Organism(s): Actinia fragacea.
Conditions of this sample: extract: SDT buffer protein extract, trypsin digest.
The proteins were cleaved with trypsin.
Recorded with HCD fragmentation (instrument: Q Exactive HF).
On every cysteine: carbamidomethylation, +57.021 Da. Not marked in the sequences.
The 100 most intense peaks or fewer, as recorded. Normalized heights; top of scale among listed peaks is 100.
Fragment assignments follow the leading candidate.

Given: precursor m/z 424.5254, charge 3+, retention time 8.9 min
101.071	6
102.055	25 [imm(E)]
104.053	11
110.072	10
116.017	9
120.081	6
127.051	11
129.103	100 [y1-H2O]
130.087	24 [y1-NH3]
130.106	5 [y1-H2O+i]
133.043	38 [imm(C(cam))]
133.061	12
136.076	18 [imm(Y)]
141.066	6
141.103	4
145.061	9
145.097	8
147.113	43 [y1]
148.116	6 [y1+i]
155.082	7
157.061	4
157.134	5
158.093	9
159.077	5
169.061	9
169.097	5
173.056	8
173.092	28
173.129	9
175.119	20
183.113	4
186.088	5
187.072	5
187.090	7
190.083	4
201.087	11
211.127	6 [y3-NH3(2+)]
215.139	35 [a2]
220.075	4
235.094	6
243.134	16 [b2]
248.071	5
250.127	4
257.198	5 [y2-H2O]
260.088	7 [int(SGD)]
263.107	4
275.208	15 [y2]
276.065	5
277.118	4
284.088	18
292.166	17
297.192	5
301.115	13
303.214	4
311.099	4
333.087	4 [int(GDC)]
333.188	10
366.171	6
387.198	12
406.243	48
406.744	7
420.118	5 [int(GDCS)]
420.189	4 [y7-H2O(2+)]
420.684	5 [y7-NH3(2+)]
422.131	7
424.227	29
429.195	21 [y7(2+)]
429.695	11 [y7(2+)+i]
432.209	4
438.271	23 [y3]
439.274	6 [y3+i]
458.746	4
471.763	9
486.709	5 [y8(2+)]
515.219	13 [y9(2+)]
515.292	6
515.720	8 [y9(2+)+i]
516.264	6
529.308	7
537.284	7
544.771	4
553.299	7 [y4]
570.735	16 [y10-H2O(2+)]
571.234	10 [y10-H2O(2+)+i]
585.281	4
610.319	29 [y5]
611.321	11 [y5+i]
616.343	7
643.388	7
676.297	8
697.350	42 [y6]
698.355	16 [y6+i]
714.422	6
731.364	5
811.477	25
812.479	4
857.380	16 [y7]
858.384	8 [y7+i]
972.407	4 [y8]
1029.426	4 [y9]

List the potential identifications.
IEGDCSGDYKK [99%]

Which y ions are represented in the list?
y1, y2, y3, y4, y5, y6, y7, y8 and y9.